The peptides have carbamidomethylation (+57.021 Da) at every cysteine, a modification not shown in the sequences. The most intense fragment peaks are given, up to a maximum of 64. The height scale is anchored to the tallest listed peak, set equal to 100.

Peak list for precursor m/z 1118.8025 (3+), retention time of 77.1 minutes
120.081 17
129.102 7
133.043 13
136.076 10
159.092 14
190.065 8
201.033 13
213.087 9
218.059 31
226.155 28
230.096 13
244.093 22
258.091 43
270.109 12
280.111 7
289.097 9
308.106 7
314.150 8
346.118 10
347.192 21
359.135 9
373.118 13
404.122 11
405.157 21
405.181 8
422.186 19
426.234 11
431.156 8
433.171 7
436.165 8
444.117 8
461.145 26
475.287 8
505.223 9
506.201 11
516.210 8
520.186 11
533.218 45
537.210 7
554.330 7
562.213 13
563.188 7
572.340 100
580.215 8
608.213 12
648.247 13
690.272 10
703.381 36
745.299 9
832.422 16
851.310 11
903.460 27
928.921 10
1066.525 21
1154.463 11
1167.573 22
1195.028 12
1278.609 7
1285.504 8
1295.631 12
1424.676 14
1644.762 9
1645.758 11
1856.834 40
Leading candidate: GCQDFGWDPCFQPDGYEQTYAEMPKAEK
How sure: near certain, 99%
Modified residues: only the fixed ones
Elemental formula: C147H204N36O49S3
Theoretical neutral mass: 3353.3740 Da
Matched intensity: 88%
Protein match: Inosine triphosphate pyrophosphatase (ITPA, Q9BY32)
Location: 145-172
Precursor neutral mass: 3353.386 Da
Residues the ladder does not order: G1-C2, G6-W7, P9-Q12, P13-D14, G15-Y16, A26-K28
Fragment ions: 572.34 y5, 533.22 internal-PCFQ, 258.09 internal-PC, 1856.83 y16, 703.38 y6, 218.06 b2, 226.16 internal-PK, 903.46 y8, 461.15 b4, 1167.57 y10, 244.09 internal-QD, 405.16 internal-PCF, 347.19 y3, 1066.53 y9, 120.08 F immonium, 832.42 y7, 159.09 W immonium, 1424.68 y12, 562.21 internal-PDGYE, 230.10 internal-PC-CO, 133.04 C(cam) immonium, 373.12 internal-DPC, 270.11 internal-PDG, 1295.63 y11, 1195.03 y20^2+, 608.21 b5, 426.23 internal-PKAE, 404.12 internal-CQD, 520.19 internal-DPCF, 506.20 internal-DFGW, 851.31 b7, 1645.76 y14 isotope, 136.08 Y immonium, 690.27 internal-PDGYEQ, 928.92 y16^2+, 346.12 b3, 213.09 internal-DP, 359.14 internal-GWD, 1644.76 y14, 289.10 internal-CQ, 745.30 internal-PCFQPD, 190.07 a2, 436.17 internal-CFQ, 475.29 y4, 444.12 b4-NH3, 580.22 a5, 129.10 y1-H2O, 554.33 y5-H2O, 280.11 internal-CF-CO, 433.17 internal-PDGY, 1278.61 y11-NH3, 308.11 internal-CF

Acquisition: Sample from Homo sapiens. Conditions of this sample: clinical group: histologically normal; time: adult; material: gallbladder; extract: basic reversed-phase peptide fractionation; method: basic reversed-phase fractionation, LTQ Orbitrap Elite; fraction: 08. Proteins were subjected to digestion with trypsin. Method used for fragmentation: HCD.